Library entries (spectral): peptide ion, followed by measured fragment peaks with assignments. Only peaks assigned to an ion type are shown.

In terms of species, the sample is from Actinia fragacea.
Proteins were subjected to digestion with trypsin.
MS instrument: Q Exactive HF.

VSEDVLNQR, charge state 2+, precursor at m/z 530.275
> 101.071	3853 [imm(Q)]
> 102.055	2000 [imm(E)]
> 159.112	4546 [a2]
> 169.097	1792 [b2-H2O]
> 175.119	5591 [y1]
> 187.107	3870 [b2]
> 298.139	1080 [b3-H2O]
> 332.108	2500 [SED internal]
> 417.219	4485 [y3]
> 431.176	2017 [b4]
> 629.370	5391 [y5]
> 744.397	7910 [y6]
> 855.424	1074 [y7-H2O]
> 873.438	7686 [y7]
> 942.458	1207 [y8-H2O]
> 960.467	10000 [y8]
Chance of being right: 99%

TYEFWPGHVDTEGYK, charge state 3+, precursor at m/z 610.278
> 102.055	338 [imm(E)]
> 110.071	927 [imm(H)]
> 120.081	2668 [imm(F)]
> 129.102	1525 [y1-H2O]
> 130.086	612 [y1-NH3]
> 136.075	4373 [imm(Y)]
> 147.112	1537 [y1]
> 155.081	397 [PG internal]
> 159.091	4663 [imm(W)]
> 237.123	10000 [a2]
> 249.123	768 [EF-CO internal]
> 265.118	2134 [b2]
> 277.118	755 [EF internal]
> 292.140	478 [PGH internal]
> 293.112	656 [YE internal]
> 306.160	619 [FW-CO internal]
> 310.175	381 [y2]
> 334.155	478 [FW internal]
> 367.196	541 [y3]
> 394.161	486 [b3]
> 474.724	1226 [y8 2+]
> 503.233	511 [y9 2+]
> 506.234	290 [PGHVD internal]
> 551.760	3713 [y10 2+]
> 597.287	735 [y5]
> 636.285	770 [y11-NH3 2+]
> 644.799	930 [y11 2+]
> 712.313	1016 [y6]
> 773.849	337 [y13-H2O 2+]
> 811.380	1193 [y7]
> 948.435	629 [y8]
> 1005.460	852 [y9]
> 1102.514	4307 [y10]
Chance of being right: 99%